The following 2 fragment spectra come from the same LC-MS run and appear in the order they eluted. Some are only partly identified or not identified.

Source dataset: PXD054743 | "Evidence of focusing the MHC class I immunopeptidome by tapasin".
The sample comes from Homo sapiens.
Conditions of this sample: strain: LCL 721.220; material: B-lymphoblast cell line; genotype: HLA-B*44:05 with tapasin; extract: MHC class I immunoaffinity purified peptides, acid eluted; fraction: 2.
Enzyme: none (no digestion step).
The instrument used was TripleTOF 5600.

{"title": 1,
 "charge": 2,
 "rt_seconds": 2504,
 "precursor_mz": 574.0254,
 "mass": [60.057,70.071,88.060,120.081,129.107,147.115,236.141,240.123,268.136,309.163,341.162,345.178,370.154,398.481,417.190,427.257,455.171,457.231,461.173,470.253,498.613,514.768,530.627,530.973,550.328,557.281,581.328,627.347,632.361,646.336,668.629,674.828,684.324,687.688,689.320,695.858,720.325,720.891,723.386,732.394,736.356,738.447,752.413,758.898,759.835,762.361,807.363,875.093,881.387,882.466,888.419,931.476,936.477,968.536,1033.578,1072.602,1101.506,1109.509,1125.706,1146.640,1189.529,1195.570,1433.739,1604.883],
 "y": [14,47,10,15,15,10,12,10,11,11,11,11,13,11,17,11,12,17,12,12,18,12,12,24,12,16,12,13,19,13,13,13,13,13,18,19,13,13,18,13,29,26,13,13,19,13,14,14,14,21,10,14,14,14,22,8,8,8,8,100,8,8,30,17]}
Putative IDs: unknown
Measured neutral mass: 1146.036 Da

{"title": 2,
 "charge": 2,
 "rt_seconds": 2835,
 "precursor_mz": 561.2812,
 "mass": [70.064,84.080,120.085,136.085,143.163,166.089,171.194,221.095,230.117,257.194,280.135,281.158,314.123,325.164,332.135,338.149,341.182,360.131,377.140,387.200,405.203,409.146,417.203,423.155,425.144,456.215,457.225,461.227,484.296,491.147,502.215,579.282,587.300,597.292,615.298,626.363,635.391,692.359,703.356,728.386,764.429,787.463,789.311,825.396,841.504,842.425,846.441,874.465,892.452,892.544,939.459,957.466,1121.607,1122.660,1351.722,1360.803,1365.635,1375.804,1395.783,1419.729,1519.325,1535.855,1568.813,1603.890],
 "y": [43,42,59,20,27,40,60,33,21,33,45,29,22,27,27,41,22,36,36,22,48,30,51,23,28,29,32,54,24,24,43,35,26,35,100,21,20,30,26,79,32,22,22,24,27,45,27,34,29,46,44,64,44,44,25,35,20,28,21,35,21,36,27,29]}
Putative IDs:
1. KEEDLLNNF, 0.95
Calculated mass: 1120.5401 Da
Protein match: Protein FAM216A (FAM216A, Q8WUB2)
Measured neutral mass: 1120.548 Da
Peak labels:
m/z 615.298: b5
m/z 728.386: b6
m/z 842.425: b7
m/z 502.215: b4
m/z 84.080: imm. K-17
m/z 166.089: y1
m/z 597.292: b5-18
m/z 587.300: a5
m/z 825.396: b7-17